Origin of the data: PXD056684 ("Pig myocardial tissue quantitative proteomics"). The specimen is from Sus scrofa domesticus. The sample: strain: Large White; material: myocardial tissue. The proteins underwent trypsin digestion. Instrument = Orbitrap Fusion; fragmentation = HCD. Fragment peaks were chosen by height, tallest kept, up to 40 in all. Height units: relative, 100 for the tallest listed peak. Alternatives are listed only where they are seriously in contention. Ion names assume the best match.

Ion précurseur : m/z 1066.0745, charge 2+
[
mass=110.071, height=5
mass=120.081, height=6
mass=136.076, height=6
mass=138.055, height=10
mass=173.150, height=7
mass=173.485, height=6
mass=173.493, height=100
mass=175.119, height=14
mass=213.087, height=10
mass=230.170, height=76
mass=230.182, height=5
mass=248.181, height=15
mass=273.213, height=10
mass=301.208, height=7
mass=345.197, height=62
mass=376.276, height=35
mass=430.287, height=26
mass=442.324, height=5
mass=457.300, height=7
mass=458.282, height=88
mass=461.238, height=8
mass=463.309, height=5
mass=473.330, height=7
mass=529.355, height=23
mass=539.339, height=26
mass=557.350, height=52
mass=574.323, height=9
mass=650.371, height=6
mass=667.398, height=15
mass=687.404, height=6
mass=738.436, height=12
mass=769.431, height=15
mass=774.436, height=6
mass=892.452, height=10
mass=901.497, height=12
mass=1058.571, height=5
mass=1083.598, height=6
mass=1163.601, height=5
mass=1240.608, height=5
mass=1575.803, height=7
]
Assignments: 376.28 y1 +K[+229.1629]; 539.34 y2 +Y; 667.40 y3 +Q; 738.44 y4 +A; 901.50 y5 +Y; 345.20 b1 +[+229.1629]-D; 458.28 b2 +L; 557.35 b3 +V; 769.43 b5 +PD; 1083.60 b8 +LSN; 650.37 y3-NH3; 1575.80 b12-NH3; 430.29 a2; 529.36 a3; 213.09 int(PD); 120.08 immonium F; 136.08 immonium Y; 230.17 tag ion
Assignment: [+229.1629]-DLVPDLSNFYAQYK[+229.1629]
Certainty: high
Modifications: a TMT 6/10/11-plex tag on the N-terminus and a TMT 6/10/11-plex tag on K14; Calculated monoisotopic mass: 2130.1403 Da; Precursor error: -2.7 ppm; Cleavages seen: 10 of 13; Residues the ladder does not order: P4-D5, L6-N8